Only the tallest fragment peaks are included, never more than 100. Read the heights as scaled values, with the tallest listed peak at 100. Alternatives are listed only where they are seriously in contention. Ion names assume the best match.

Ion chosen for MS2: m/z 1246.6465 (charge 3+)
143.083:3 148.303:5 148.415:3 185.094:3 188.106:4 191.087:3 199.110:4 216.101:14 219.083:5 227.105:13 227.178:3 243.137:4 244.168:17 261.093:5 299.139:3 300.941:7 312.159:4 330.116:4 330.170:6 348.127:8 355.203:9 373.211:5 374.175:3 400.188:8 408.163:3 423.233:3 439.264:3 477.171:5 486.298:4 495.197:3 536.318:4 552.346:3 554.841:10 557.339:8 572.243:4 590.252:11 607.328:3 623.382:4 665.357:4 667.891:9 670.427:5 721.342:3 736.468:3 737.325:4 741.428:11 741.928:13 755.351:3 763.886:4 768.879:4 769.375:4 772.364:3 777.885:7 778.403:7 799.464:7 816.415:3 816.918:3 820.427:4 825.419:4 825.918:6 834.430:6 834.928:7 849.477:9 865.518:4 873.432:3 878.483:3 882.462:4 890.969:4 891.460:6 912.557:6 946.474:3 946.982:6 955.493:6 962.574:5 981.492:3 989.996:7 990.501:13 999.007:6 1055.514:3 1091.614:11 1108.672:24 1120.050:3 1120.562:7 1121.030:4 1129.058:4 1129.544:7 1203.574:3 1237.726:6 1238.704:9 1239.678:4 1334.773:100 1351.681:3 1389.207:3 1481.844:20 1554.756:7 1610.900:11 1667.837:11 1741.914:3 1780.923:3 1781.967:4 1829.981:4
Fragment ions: 244.17 = y2 +PK; 373.21 = y3 +E; 486.30 = y4 +I; 557.34 = y5 +A; 670.43 = y6 +L; 799.46 = y7 +E; 912.56 = y8 +I; 1108.67 = y10 +PV; 554.84 = y10++; 1237.73 = y11 +E; 1334.77 = y12 +P; 667.89 = y12++; 1481.84 = y13 +F; 741.43 = y13++; 1610.90 = y14 +E; 1741.91 = y15 +M; 216.10 = b2 +NT; 590.25 = b6; 721.34 = b14++; 1554.76 = b15 +L; 777.89 = b15++; 1667.84 = b16 +I; 834.43 = b16++; 1780.92 = b17 +L; 890.97 = b17++; 955.49 = b18++ +E; 999.01 = b19++ +S; 1129.06 = b21++ +ME; 355.20 = y3-H2O; 299.14 = b3-H2O; 400.19 = b4-H2O; 572.24 = b6-H2O; 772.36 = b8-H2O; 768.88 = b15-H2O++; 769.38 = b15-NH3++; 825.42 = b16-H2O++; 825.92 = b16-NH3++; 882.46 = b17-NH3++; 946.47 = b18-H2O++; 946.98 = b18-NH3++; 990.00 = b19-H2O++; 990.50 = b19-NH3++; 1055.51 = b20-H2O++; 1120.05 = b21-H2O++; 188.11 = a2; 191.09 = internal SM-CO; 199.11 = internal PE-CO; 219.08 = internal SM; 227.11 = internal PE; 227.18 = internal LI; 243.14 = internal LE; 261.09 = internal ME; 312.16 = internal LES-H2O; 330.12 = internal ESM-H2O; 330.17 = internal LES; 348.13 = internal ESM; 374.18 = internal EFP; 408.16 = internal MEF; 423.23 = internal PEPV; 439.26 = internal EPVI; 477.17 = internal ESME; 495.20 = internal SMEF; 536.32 = internal PEPVI; 552.35 = internal PVIEL; 623.38 = internal PVIELA; 665.36 = internal PEPVIE; 741.93 = y13++ iso1; 834.93 = b16++ iso1
Peptide: NTTTGDSLTAVDHQLILESMEFPEPVIELAIEPK (99%)
Modified residues: none
Chemical formula: C165H265N39O57S
Monoisotopic mass: 3736.8757 Da
Precursor error: +11.2 ppm
Bond coverage: 20 of 33
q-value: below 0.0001
Neutral mass: 3736.918 Da
Stretches of unproven order: N1-T2, T3-D6, S7-Q14, P25-V26, P33-K34

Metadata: Conditions of this sample: material: bacterial cells; medium: meat simulation medium; time: exponential growth phase. Digested with trypsin. Spectra were recorded on Q Exactive HF-X using HCD fragmentation.